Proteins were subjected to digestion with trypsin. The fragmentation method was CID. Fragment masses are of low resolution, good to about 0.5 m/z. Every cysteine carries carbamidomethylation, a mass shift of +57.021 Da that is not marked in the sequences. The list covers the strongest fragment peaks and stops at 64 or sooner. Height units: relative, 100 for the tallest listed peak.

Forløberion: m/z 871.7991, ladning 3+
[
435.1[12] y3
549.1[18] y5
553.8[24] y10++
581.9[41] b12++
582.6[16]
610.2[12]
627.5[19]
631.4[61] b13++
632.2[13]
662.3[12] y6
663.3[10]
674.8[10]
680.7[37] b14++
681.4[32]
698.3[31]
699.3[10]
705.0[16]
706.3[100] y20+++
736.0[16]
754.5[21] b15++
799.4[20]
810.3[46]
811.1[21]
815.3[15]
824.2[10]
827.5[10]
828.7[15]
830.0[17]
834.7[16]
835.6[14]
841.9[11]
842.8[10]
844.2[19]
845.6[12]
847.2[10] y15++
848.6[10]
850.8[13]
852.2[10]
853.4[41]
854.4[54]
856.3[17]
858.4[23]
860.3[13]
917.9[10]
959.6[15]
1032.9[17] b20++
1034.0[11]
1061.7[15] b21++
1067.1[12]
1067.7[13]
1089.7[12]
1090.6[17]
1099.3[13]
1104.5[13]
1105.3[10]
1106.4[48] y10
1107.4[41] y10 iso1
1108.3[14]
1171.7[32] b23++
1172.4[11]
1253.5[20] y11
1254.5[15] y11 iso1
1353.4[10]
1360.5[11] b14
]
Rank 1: LLAEAASHGAQLVVFPEAFIGGYPR, 0.90
PTMs: none
Calculated mass: 2612.3751 Da
Precursor error: +0.1 ppm
Backbone bonds with an ion: 11 of 24
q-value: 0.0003